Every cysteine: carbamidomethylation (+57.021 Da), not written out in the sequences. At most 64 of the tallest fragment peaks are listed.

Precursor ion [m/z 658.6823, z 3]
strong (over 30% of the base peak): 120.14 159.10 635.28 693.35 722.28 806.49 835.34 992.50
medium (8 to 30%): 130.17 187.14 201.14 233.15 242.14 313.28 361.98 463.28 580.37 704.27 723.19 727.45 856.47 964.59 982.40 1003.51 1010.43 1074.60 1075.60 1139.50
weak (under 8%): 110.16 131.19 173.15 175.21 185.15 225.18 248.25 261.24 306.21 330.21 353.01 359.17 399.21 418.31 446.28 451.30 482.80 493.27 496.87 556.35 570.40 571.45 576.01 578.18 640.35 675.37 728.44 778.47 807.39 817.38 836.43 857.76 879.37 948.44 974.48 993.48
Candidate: SIIHELLWFLSGDTNTK
Match confidence: 99%
Precursor mass error: -0.4 ppm | Matched intensity: 70% | Bonds covered: 12 of 16 | Taxon: Salmonella phage | Neutral mass: 1973.025 Da | Residues whose order the peaks leave open: S1-I2, I3-H4, T14-N15, T16-K17
Matched peaks:
ion	m/z
y7+	722.28
imm F	120.14
b7+	806.49
imm W	159.10
y6+	635.28
y8+	835.34
b8+	992.50
b6+	693.35
y9+	982.40
b9+	1139.50
b5+	580.37
y4+	463.28
y3+ or y7++	361.98
y7-H2O+	704.27
b2+	201.14
y7+ 13C	723.19
a2+	173.15
b9++	570.40
y9-H2O++	482.80
b7+ 13C	807.39
y8-H2O+	817.38
b8-H2O+	974.48
y5+	578.18
b8++	496.87
y8++	418.31
b6-H2O+	675.37
y8+ 13C	836.43
y2+	248.25
b4+	451.30
b8+ 13C	993.48
imm H	110.16
a7+	778.47

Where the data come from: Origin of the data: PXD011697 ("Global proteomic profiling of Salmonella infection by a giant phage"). In terms of species, the sample is from Salmonella phage SPN3US. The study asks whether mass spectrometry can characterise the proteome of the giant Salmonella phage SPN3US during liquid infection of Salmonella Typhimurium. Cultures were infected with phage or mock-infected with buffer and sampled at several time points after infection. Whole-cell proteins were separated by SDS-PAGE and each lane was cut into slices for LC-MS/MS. Conditions of this sample: material: cells; medium: M9CA medium with glucose. Digestion was done with trypsin. The spectra were recorded on Orbitrap Fusion Lumos. MS2 resolution: low (0.5 m/z tolerance).